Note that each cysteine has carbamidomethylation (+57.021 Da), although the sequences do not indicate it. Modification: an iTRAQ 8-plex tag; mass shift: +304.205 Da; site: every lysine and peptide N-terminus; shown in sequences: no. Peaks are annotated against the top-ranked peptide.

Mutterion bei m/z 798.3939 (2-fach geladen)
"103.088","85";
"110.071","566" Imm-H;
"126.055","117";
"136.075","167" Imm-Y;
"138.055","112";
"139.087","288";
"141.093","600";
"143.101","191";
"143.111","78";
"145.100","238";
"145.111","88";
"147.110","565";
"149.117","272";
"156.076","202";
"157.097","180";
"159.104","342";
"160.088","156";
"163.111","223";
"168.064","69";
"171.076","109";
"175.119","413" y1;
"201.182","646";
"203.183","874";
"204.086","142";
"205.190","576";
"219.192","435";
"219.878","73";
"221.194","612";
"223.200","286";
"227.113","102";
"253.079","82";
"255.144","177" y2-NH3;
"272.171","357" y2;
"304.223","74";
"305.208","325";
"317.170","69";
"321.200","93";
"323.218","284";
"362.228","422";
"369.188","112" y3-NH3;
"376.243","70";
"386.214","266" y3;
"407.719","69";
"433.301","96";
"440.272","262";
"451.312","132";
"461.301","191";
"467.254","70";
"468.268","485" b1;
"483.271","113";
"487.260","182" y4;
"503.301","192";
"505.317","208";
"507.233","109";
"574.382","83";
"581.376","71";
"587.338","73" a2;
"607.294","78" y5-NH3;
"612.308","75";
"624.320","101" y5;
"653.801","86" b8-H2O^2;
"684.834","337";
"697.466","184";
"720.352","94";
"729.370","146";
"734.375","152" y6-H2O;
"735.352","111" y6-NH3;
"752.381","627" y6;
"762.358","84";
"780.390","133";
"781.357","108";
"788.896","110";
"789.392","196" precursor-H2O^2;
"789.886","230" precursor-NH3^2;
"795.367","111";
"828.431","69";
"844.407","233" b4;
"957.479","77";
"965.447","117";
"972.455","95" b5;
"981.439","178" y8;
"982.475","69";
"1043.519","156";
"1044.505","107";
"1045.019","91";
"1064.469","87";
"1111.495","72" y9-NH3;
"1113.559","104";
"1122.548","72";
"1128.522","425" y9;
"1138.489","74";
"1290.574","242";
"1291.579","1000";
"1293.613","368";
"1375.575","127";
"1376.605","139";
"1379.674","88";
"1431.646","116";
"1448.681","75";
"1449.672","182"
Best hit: YFNDQHTNPR (99%)
Bonds covered: 8 of 9; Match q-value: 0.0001; From protein: Peritrophin-44-like protein (C7M84_008578, A0A423T995); Protein's organism: Penaeus vannamei; Measured neutral mass: 1594.773 Da; Order not shown by the fragments: N3-D4

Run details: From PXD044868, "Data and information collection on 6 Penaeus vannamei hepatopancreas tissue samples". The sample is from Penaeus vannamei. Sample conditions: material: hepatopancreas; treatment: white spot syndrome virus infection; time: 12 h post infection. The peptides result from digestion with trypsin. Mass spectrometer: Q Exactive HF.